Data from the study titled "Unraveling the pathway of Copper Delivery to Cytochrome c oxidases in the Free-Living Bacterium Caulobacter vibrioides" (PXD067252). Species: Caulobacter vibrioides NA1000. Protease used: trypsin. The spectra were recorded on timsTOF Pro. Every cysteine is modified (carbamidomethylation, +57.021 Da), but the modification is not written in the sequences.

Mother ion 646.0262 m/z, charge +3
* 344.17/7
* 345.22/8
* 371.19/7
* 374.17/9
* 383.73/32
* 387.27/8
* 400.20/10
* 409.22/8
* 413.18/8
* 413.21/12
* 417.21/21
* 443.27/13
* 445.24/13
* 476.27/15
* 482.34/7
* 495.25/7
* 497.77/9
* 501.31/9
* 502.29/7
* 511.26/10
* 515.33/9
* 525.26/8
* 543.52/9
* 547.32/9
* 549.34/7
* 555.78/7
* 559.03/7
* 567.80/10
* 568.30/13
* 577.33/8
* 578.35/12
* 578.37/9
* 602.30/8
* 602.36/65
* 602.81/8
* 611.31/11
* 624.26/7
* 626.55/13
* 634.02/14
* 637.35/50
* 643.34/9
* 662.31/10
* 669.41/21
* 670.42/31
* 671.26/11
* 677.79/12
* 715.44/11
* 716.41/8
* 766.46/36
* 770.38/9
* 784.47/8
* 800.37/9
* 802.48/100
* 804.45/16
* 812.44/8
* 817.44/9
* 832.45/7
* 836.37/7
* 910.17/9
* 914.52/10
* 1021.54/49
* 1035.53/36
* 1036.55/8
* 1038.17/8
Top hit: SHWLIPTAEVSLTNIVR
Confidence: 90%
Calculated mass: 1935.0578 Da
Mass error: -0.5 ppm
Cleavages seen: 7 of 16
Protein: Serine--tRNA ligase (serS, B8GX53)
Location: 280-296
Protein's organism: Caulobacter vibrioides
Neutral mass: 1935.057 Da
Residues whose order the peaks leave open: S1-I5, P6-E9, I15-R17
Peaks accounted for: y3 (387.27); b7-H2O 2+ (409.22); y4 (501.31); b10 2+ (567.80); b10 2+ isotope (568.30); y5 (602.36); b11 2+ (611.31); b5 (637.35); y6 (715.44); y7-H2O (784.47); y7 (802.48); b7-H2O (817.44); b9 (1035.53)